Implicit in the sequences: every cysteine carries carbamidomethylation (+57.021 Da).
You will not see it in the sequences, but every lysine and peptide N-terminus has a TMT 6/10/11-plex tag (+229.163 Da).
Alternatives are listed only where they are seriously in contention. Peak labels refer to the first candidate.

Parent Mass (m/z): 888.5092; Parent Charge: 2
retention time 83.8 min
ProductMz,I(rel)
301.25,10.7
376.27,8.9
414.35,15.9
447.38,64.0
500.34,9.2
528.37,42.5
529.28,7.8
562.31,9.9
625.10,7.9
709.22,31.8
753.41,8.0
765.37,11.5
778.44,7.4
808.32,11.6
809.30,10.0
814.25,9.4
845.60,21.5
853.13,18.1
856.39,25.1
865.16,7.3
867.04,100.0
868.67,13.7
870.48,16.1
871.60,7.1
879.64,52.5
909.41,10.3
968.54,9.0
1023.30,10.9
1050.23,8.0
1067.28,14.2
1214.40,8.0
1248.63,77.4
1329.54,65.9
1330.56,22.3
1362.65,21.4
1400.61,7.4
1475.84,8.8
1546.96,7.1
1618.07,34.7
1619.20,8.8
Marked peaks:
301.25	b1
376.27	y1
414.35	b2
447.38	y2
500.34	a3
528.37	b3
529.28	b3 iso1
562.31	y3
709.22	y4
753.41	b5
808.32	y5
879.64	precursor-18(2+)
909.41	y6
968.54	b7
1023.30	y7
1067.28	b8
1214.40	b9
1248.63	y9
1329.54	b10
1330.56	b10 iso1
1362.65	y10
1400.61	b11
1475.84	y11
Top hit: ALNPQNTVFDAK - 99%
Modified residues: only the fixed ones
Chemical formula: C74[13C]8H132N18[15N]2O23
Theoretical neutral mass: 1774.9983 Da
Precursor mass error: +3.1 ppm
Matched intensity: 63%
Bond coverage: 10 of 11
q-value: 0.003
Source protein: Heat shock 70 kDa protein 1A (HSPA1A, P0DMV8)
Protein positions: 60-71
Protein's organism: Homo sapiens

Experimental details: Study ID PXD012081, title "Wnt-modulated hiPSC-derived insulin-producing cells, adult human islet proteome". Biological source: Homo sapiens. Sample details: run type: fraction series; material: hiPSC-derived pancreatic endocrine cells and adult pancreatic islets (mixed in TMT pool); extract: basic pH reversed-phase peptide fraction. The protease here was trypsin. Tandem mass spectra were obtained on Orbitrap Fusion by means of CID fragmentation. The fragment scans are low resolution (about ±0.5 m/z).